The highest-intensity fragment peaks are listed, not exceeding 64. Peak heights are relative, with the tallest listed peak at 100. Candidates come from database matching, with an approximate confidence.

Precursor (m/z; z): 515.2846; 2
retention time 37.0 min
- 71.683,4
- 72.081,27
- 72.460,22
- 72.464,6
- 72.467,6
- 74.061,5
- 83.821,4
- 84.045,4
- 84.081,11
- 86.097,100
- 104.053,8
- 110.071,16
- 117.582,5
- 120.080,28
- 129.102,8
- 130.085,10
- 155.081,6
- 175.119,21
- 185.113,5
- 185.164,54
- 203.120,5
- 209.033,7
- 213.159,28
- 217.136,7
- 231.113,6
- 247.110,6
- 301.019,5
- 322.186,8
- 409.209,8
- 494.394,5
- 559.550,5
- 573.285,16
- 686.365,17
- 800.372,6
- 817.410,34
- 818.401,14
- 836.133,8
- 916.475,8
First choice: IVMLNHFR 0.99
Mods: none; Error: -4.2 ppm; Explained intensity: 69%; Backbone bonds with an ion: 6 of 7; Species: Nitrospira moscoviensis; Residues whose order the peaks leave open: N5-H6
Explained peaks:
72.081,immonium V
86.097,immonium L/I
104.053,immonium M
110.071,immonium H
120.080,immonium F
175.119,y1
185.164,a2
213.159,b2
322.186,y2
409.209,y6++
573.285,y4
686.365,y5
817.410,y6
916.475,y7

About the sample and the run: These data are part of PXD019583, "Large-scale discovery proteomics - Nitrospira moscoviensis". In terms of species, the sample is from Nitrospira moscoviensis. Experimental condition: run type: fraction series; strain: M-1; genome: NZ_CP011801.1; material: cells; medium: NOB mineral salts medium with nitrite; setting: membrane bioreactor, steady state; extract: soluble protein fraction, high pH reversed-phase fractionated; fraction: high pH fraction 8. The protease here was trypsin. Spectra were acquired on Q Exactive.